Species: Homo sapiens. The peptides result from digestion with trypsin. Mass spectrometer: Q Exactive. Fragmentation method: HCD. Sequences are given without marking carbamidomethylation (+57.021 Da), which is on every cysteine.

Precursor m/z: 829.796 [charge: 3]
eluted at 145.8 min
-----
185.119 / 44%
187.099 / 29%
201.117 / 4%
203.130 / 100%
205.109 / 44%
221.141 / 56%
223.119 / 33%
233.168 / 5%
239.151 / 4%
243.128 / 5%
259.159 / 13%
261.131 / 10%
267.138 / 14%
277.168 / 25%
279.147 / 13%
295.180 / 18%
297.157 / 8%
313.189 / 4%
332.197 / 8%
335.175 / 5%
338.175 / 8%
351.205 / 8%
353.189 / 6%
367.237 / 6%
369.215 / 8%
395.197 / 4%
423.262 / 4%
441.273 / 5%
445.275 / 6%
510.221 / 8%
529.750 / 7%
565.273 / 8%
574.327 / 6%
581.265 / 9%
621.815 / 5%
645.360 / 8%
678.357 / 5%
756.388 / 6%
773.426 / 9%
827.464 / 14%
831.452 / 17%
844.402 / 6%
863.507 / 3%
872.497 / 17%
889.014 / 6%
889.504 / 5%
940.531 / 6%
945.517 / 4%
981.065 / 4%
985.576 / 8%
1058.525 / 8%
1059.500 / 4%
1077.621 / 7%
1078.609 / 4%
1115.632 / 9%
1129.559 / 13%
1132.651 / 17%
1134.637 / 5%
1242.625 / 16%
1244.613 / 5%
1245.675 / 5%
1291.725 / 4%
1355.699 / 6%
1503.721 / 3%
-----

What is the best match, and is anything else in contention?
LRECDGLVDALIFIVQAEIGQK, very strong

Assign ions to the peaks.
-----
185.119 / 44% ?
187.099 / 29% ?
201.117 / 4% ?
203.130 / 100% ?
205.109 / 44% ?
221.141 / 56% ?
223.119 / 33% ?
233.168 / 5% ?
239.151 / 4% ?
243.128 / 5% ?
259.159 / 13% ?
261.131 / 10% ?
267.138 / 14% ?
277.168 / 25% ?
279.147 / 13% y5-NH3++
295.180 / 18% ?
297.157 / 8% ?
313.189 / 4% ?
332.197 / 8% y3
335.175 / 5% ?
338.175 / 8% ?
351.205 / 8% ?
353.189 / 6% ?
367.237 / 6% ?
369.215 / 8% ?
395.197 / 4% ?
423.262 / 4% ?
441.273 / 5% ?
445.275 / 6% y4
510.221 / 8% ?
529.750 / 7% b9++
565.273 / 8% b10++
574.327 / 6% y5
581.265 / 9% ?
621.815 / 5% b11++
645.360 / 8% y6
678.357 / 5% b12++
756.388 / 6% y7-NH3
773.426 / 9% y7
827.464 / 14% ?
831.452 / 17% ?
844.402 / 6% b7
863.507 / 3% ?
872.497 / 17% y8
889.014 / 6% ?
889.504 / 5% ?
940.531 / 6% ?
945.517 / 4% ?
981.065 / 4% ?
985.576 / 8% y9
1058.525 / 8% ?
1059.500 / 4% ?
1077.621 / 7% ?
1078.609 / 4% ?
1115.632 / 9% y10-NH3
1129.559 / 13% b10
1132.651 / 17% y10
1134.637 / 5% ?
1242.625 / 16% b11
1244.613 / 5% ?
1245.675 / 5% ?
1291.725 / 4% ?
1355.699 / 6% b12
1503.721 / 3% ?
-----

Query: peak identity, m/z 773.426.
m/z 773.426 is identified as y7, representing the last 7 residues (QAEIGQK), charge 1+.